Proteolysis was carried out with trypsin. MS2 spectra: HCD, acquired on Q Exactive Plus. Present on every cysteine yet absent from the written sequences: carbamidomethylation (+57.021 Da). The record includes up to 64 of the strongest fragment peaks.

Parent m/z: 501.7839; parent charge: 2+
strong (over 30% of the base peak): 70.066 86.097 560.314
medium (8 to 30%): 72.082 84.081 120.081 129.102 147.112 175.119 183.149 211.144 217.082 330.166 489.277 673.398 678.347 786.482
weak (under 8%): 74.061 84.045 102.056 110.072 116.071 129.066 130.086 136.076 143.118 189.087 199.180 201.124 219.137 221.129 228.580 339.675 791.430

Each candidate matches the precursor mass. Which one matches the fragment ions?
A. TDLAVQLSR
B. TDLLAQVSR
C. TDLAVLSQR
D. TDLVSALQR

B: TDLLAQVSR. Ion matches (b and y): 5 for A, 7 for B, 5 for C and 5 for D.

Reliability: 0.99
Fragment annotation: 72.082 -> immonium V, 74.061 -> a1, 84.045 -> immonium Q-17, 86.097 -> immonium L/I, 175.119 -> y1, 189.087 -> a2, 217.082 -> b2, 330.166 -> b3, 489.277 -> y4, 560.314 -> y5, 673.398 -> y6, 786.482 -> y7